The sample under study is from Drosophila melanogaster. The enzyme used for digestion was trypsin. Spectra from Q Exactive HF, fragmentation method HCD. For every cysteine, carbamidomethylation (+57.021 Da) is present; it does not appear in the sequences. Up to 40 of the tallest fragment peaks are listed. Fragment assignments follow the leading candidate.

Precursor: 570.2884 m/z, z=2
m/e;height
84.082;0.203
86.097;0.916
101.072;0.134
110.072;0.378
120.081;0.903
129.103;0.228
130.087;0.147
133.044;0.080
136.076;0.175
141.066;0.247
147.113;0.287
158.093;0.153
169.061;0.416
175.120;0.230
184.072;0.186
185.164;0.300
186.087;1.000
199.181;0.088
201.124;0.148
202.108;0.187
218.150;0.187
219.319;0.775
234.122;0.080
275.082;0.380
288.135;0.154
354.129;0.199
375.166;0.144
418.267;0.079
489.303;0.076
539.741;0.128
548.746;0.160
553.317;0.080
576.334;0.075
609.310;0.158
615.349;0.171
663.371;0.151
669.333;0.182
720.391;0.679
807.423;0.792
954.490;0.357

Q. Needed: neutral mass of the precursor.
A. In daltons, 1138.562, from (m/z − 1.00728) × 2.

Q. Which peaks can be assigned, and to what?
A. y1 (147.11), y2 (218.15), y4 (418.27), y5 (489.30), y6 (576.33), y7 (663.37), y8 (720.39), y9 (807.42), y10 (954.49), b2 (186.09), y1-H2O (129.10), y1-NH3 (130.09), y2-NH3 (201.12), b2-NH3 (169.06), a2 (158.09), immonium K-NH3 (84.08), immonium L/I (86.10), immonium F (120.08)

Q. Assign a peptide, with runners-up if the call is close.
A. ANFSGSSASLAK (prob. 99%)

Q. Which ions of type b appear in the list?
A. b2.